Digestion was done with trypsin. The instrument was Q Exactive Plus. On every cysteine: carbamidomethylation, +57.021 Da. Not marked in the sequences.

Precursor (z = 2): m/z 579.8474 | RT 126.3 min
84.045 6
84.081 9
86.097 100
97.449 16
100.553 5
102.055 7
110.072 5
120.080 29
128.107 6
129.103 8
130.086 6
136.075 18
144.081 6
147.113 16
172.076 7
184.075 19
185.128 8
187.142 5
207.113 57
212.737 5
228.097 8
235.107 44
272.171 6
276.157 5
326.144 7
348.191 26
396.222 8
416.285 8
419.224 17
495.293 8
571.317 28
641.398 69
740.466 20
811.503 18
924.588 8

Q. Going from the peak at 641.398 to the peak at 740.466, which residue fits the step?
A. That is a gap of 99.068, so it matches valine (V) (residue mass 99.068).

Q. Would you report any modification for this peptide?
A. No reportable modification.

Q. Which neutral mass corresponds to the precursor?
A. Subtract 1.00728 from the m/z and multiply the result by 2: 1157.680 Da.

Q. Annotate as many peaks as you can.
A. y1 (147.113), y4 (416.285), y6 (641.398), y7 (740.466), y8 (811.503), y9 (924.588), b2 (235.107), b3 (348.191), b4 (419.224), y1-H2O (129.103), y1-NH3 (130.086), a2 (207.113), internal LA (185.128), internal AVPQ (396.222), internal PQGLV (495.293), imm Q-NH3 (84.045), imm K-NH3 (84.081), imm L/I (86.097), imm F (120.080)

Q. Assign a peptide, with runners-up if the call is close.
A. SFLAVPQGLVK - confident

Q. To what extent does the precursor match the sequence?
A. The calculated m/z comes out at 579.8477, for an error of -0.5 ppm.

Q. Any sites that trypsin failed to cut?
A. No, none.

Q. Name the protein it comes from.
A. Glomulin (Glmn, Q8BZM1), residues 359 to 369.

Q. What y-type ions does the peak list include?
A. y1, y4, y6, y7, y8 and y9.